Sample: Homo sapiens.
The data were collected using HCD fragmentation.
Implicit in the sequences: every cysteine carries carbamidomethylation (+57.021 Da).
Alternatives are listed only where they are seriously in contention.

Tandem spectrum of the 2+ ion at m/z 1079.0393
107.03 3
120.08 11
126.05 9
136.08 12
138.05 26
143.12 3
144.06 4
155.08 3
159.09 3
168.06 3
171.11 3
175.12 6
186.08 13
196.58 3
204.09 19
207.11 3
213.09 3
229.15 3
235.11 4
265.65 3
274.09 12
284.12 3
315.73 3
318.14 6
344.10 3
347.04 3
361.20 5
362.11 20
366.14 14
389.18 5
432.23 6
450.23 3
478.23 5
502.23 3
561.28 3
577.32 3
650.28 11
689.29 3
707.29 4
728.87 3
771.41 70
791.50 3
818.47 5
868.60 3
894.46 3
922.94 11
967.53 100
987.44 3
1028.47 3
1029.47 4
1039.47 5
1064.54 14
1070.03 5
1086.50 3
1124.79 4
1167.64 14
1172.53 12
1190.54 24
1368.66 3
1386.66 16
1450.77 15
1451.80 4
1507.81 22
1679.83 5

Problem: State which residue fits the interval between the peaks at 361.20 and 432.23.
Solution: Spacing 71.03 -> alanine (A), residue mass 71.04.

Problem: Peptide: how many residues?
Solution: 20 residues in total.

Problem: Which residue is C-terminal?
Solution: That is arginine (R).

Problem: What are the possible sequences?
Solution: AYTAAGDGPWSLPVPLEAWR [99%]

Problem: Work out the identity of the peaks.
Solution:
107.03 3 unassigned
120.08 11 unassigned
126.05 9 unassigned
136.08 12 imm. Y
138.05 26 unassigned
143.12 3 unassigned
144.06 4 unassigned
155.08 3 int. GP
159.09 3 imm. W
168.06 3 unassigned
171.11 3 unassigned
175.12 6 y1
186.08 13 unassigned
196.58 3 unassigned
204.09 19 unassigned
207.11 3 a2
213.09 3 unassigned
229.15 3 unassigned
235.11 4 b2
265.65 3 unassigned
274.09 12 unassigned
284.12 3 unassigned
315.73 3 unassigned
318.14 6 b3-H2O
344.10 3 unassigned
347.04 3 unassigned
361.20 5 y2
362.11 20 unassigned
366.14 14 unassigned
389.18 5 b4-H2O
432.23 6 y3
450.23 3 a5
478.23 5 b5
502.23 3 unassigned
561.28 3 y4
577.32 3 unassigned
650.28 11 b7
689.29 3 b8-H2O
707.29 4 b8
728.87 3 unassigned
771.41 70 y6
791.50 3 unassigned
818.47 5 unassigned
868.60 3 unassigned
894.46 3 unassigned
922.94 11 unassigned
967.53 100 y8
987.44 3 unassigned
1028.47 3 unassigned
1029.47 4 unassigned
1039.47 5 unassigned
1064.54 14 unassigned
1070.03 5 parent-H2O²⁺
1086.50 3 unassigned
1124.79 4 unassigned
1167.64 14 y10
1172.53 12 b12-H2O
1190.54 24 b12
1368.66 3 b14-H2O
1386.66 16 b14
1450.77 15 y12
1451.80 4 unassigned
1507.81 22 y13
1679.83 5 y15